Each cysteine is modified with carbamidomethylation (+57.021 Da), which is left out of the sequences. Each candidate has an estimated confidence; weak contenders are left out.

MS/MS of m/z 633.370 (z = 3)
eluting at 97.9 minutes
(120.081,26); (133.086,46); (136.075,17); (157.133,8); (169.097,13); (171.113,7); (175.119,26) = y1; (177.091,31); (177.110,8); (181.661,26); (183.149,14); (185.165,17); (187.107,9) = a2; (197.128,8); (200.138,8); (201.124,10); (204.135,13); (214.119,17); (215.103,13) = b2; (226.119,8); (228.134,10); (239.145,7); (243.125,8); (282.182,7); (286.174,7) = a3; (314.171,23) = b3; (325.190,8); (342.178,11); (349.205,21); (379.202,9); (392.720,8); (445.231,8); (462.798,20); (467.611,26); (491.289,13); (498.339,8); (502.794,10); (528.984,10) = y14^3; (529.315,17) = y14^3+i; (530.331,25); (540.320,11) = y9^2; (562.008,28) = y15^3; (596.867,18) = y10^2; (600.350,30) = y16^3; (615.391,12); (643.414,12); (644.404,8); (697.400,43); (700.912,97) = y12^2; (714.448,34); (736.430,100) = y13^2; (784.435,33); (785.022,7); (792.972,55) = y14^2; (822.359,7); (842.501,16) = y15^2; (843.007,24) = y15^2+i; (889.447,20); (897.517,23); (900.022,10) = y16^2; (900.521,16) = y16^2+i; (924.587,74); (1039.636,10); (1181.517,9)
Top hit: VDVLAHALAQLRPLPER, probability 99%
PTMs: none
Elemental formula: C85H144N26O23
Calculated mass: 1897.0898 Da
Bond coverage: 8 of 16
Protein match: Tyrosine-protein kinase PtkA (ptkA, P9WPI9)
Precursor neutral mass: 1897.088 Da

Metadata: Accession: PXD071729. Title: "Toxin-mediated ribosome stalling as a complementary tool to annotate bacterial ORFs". The analysed material came from Mycobacterium tuberculosis H37Rv. The protein sample was treated with trypsin for digestion. Mass spectrometer: Orbitrap Eclipse.